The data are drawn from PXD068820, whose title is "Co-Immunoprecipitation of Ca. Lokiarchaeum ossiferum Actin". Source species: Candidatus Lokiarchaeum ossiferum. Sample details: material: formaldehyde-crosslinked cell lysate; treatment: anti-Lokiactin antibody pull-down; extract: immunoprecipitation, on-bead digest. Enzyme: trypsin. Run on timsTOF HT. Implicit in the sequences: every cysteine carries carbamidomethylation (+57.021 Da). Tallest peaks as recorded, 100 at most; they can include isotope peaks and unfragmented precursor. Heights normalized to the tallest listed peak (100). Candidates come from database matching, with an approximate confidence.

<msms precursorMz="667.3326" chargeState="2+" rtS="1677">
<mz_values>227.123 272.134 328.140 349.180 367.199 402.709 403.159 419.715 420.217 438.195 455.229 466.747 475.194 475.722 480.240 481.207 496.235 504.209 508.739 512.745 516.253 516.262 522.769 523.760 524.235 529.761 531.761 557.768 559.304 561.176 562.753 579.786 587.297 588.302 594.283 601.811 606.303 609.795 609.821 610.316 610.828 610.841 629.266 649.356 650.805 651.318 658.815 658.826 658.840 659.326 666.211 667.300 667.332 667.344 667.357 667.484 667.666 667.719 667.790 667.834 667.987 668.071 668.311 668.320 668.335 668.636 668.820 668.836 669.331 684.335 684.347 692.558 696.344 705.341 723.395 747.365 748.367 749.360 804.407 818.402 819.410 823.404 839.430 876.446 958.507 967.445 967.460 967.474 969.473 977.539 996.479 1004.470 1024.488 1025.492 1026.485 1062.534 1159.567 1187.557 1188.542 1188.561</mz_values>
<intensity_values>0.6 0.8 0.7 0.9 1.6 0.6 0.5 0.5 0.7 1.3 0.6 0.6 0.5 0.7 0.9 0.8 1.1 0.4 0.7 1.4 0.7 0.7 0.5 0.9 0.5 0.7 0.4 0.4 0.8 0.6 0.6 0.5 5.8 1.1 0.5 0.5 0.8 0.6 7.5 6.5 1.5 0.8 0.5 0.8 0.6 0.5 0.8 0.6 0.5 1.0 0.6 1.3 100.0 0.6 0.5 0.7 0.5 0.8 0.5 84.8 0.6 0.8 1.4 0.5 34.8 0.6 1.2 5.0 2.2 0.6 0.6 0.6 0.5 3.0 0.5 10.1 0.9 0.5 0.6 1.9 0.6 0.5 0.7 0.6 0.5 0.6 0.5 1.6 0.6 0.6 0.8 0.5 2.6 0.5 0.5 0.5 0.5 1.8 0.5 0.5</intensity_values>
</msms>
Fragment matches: y3 367.199, y4 496.235, y7 747.365, y8 818.402, y10 1062.534, y10(2+) 531.761, y11(2+) 609.821, b2 272.134, b4 516.262, b5 587.297, b6 684.347, b8(2+) 419.715, b9 967.460, b10 1024.488, b10(2+) 512.745, b11 1187.557, b11(2+) 594.283, y10-H2O(2+) 522.769, b9-NH3(2+) 475.722, a5 559.304, prec-NH3(2+) 658.815, prec(2+) 667.332, internal PPGEG 438.195, internal PGEGY 504.209, b5 iso1 588.302, y7 iso1 748.367, y8 iso1 819.410, b10 iso1 1025.492, b11 iso1 1188.561
Rank 1: DRMIAPPGEGYK (high)
PTMs: none
Molecular formula: C58H92N16O18S
Precursor error: +0.8 ppm
Share of listed intensity explained: 45%
Cleavages seen: 9 of 11
Observed mass: 1332.651 Da
Stretches of unproven order: M3-I4, P7-G8